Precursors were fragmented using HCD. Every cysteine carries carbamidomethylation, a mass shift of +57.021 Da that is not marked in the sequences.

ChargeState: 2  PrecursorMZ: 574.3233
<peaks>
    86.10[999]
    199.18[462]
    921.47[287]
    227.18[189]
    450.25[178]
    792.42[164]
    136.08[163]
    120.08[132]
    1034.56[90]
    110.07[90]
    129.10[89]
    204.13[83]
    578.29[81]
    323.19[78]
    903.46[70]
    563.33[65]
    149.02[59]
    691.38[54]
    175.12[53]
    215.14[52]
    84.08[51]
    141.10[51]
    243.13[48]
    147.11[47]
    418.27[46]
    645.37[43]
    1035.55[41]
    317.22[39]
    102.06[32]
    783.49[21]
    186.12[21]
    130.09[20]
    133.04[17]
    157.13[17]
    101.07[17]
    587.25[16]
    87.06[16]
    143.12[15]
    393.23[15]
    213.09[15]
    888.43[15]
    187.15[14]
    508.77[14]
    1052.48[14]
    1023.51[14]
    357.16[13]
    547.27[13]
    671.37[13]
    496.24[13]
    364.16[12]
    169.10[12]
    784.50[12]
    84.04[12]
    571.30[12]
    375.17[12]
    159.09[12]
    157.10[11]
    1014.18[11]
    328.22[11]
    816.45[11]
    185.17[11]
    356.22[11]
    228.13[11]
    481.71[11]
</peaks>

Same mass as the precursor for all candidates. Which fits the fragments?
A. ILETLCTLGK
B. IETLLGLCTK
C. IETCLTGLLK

A

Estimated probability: 0.99
Explained peaks: imm. L/I at 86.10, a2 at 199.18, y8 at 921.47, b2 at 227.18, y7 at 792.42, y9 at 1034.56, y1-18 at 129.10, y2 at 204.13, y5 at 578.29, y8-18 at 903.46, y6 at 691.38, int. TL at 215.14, imm. K-17 at 84.08, int. LE at 243.13, y1 at 147.11, y4 at 418.27, y3 at 317.22, imm. E at 102.06, y2-18 at 186.12, y1-17 at 130.09, imm. C(cam) at 133.04, int. TL-28 at 187.15, y9-18(2+) at 508.77, imm. E-18 at 84.04, int. TLC at 375.17, a3 at 328.22, b3 at 356.22